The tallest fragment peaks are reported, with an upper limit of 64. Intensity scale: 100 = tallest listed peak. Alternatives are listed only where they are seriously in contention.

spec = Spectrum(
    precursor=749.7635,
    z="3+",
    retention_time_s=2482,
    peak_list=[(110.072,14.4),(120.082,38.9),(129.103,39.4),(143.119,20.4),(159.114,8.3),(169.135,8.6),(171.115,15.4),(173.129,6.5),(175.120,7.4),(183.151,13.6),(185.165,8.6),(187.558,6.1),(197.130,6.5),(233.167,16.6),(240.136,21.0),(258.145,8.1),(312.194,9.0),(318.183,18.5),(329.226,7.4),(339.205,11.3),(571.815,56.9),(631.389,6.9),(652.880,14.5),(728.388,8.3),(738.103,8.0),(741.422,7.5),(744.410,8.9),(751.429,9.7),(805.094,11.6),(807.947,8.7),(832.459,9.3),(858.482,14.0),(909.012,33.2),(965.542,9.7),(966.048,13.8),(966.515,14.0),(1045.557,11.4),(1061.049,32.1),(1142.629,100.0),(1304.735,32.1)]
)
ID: GIFITTNPVPIKALVNMSGFK
How sure: 90%
PTMs: none
Mass error: +8.4 ppm
Share of listed intensity explained: 39%
Bond coverage: 7 of 20
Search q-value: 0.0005
Protein: 4-hydroxy-tetrahydrodipicolinate synthase (dapA, A0A8S0X6H2)
Organism: Acididesulfobacillus acetoxydans
Observed mass: 2246.269 Da
Interpreted peaks:
ion	m/z
y9+	966.515
y12+	1304.735
y12++	652.880
y15++	807.947
y16++	858.482
y17++	909.012
y18++	965.542
b2+	171.115
b3+	318.183
y1-H2O+	129.103
a2+	143.119
F immonium	120.082
y18++ isotope	966.048

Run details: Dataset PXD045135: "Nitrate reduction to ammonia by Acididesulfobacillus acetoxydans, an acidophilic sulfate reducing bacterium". The sample under study is from Acididesulfobacillus acetoxydans. Conditions of this sample: strain: DSM 29876; material: cells; medium: anoxic basal medium with glycerol and yeast extract; time: mid-exponential phase; treatment: sulfate as electron acceptor (20 mM sulfate). Protein cleavage by trypsin. Run on Orbitrap Exploris 480, fragmented with HCD.